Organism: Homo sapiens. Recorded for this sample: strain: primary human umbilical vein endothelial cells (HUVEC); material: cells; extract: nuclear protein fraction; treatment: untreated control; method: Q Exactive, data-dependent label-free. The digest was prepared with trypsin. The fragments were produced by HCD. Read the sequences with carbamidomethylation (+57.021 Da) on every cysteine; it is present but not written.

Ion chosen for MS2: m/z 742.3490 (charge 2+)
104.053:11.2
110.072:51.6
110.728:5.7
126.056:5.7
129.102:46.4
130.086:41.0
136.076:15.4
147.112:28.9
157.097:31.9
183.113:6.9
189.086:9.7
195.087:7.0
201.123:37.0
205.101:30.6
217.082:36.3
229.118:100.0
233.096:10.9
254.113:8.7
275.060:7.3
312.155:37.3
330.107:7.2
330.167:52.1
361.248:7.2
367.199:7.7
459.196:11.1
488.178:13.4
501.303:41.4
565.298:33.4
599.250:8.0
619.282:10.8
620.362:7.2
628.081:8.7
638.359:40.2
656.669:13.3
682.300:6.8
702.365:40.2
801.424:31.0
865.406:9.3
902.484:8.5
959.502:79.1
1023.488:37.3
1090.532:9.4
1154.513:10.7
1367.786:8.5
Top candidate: IDTMGTYHGM[Oxidation]TLK
Reliability: 99%
Modified residues: oxidation on M10
Precursor error: -0.8 ppm
Intensity explained: 76%
Bonds covered: 8 of 12
Fragment ions: y1 147.112, y3 361.248, y5 565.298, y6 702.365, y9 1023.488, y10 1154.513, b2 229.118, b3 330.167, b6 619.282, y1-H2O 129.102, y1-NH3 130.086, y5-CH4SO 501.303, y6-CH4SO 638.359, y7-CH4SO 801.424, y10-CH4SO 1090.532, b3-H2O 312.155, a2 201.123, int. DT-CO 189.086, int. HG 195.087, int. TM-CO 205.101, int. DT 217.082, int. TM 233.096, int. GTYH 459.196, imm. M 104.053, imm. H 110.072, imm. Y 136.076